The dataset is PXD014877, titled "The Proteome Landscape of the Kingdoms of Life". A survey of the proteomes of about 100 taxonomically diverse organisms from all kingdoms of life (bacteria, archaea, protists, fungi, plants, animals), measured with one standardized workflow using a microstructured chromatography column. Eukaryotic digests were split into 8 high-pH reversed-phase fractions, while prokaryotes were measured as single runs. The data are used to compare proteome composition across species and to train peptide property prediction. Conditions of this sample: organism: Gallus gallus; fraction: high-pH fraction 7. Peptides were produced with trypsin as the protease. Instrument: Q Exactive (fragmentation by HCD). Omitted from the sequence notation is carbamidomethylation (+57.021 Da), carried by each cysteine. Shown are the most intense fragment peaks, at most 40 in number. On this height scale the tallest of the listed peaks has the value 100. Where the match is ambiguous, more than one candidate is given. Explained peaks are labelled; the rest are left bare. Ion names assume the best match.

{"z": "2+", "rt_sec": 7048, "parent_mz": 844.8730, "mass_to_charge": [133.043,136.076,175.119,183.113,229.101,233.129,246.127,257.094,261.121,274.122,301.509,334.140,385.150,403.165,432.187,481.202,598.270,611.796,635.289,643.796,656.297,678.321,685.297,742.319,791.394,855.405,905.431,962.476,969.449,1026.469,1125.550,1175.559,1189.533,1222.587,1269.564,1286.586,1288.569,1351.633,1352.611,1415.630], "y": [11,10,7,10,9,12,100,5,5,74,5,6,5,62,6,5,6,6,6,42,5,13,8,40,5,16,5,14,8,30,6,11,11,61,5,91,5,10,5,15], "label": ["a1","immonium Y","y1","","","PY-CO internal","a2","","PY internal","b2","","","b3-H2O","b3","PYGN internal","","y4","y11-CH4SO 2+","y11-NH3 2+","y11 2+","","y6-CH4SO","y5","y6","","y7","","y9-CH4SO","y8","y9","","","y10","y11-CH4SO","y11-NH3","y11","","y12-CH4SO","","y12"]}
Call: CLEPYGNLGSFM[Oxidation]ER
Conf.: almost certain, 99%
Next best: none found
Chemical formula: C72H109N19O24S2
Backbone bonds with an ion: 10 of 13
Taxon: Gallus gallus
Observed mass: 1687.731 Da